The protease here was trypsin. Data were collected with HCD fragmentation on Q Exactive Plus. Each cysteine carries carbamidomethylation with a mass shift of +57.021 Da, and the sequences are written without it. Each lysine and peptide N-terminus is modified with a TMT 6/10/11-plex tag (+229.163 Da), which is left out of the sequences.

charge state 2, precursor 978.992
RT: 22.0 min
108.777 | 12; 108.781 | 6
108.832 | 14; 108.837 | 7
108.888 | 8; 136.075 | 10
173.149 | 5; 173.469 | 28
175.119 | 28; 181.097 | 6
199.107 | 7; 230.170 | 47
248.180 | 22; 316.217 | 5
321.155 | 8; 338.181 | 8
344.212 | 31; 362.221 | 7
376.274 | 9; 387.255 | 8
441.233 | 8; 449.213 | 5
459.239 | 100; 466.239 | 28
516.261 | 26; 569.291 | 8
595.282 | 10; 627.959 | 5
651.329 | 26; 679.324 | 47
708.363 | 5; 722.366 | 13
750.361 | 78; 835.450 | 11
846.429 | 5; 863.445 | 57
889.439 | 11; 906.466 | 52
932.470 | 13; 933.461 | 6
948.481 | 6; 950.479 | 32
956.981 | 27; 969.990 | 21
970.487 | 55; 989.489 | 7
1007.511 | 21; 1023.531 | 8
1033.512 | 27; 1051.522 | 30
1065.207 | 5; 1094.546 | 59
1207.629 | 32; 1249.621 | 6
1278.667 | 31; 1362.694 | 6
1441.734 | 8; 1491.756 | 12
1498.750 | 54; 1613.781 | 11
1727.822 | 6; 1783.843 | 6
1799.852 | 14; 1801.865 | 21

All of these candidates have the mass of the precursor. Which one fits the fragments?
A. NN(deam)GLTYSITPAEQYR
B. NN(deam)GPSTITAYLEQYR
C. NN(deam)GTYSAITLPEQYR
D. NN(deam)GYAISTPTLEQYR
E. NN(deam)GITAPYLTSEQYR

D = NN(deam)GYAISTPTLEQYR. Matched b and y ions: 12 for A, 14 for B, 14 for C, 23 for D and 12 for E.

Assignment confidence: confident, 99%
Annotation: immonium Y at 136.08, y1 at 175.12, int TP-H2O at 181.10, int TP at 199.11, cleaved tag at 230.17, a1 at 316.22, y2-NH3 at 321.16, y2 at 338.18, b1 at 344.21, b2-H2O at 441.23, y3-NH3 at 449.21, b2 at 459.24, y3 at 466.24, b3 at 516.26, int PTLEQ at 569.29, y4 at 595.28, a4 at 651.33, b4 at 679.32, y5 at 708.36, a5 at 722.37, b5 at 750.36, a6 at 835.45, b6 at 863.45, y7-NH3 at 889.44, y7 at 906.47, b7-H2O at 932.47, b7 at 950.48, precursor-H2O++ at 969.99, precursor-NH3++ at 970.49, y8 at 1007.51, a8 at 1023.53, b8-H2O at 1033.51, b8 at 1051.52, y9 at 1094.55, y10 at 1207.63, b10 at 1249.62, y11 at 1278.67, y12 at 1441.73, b12 at 1491.76, y13 at 1498.75, y14 at 1613.78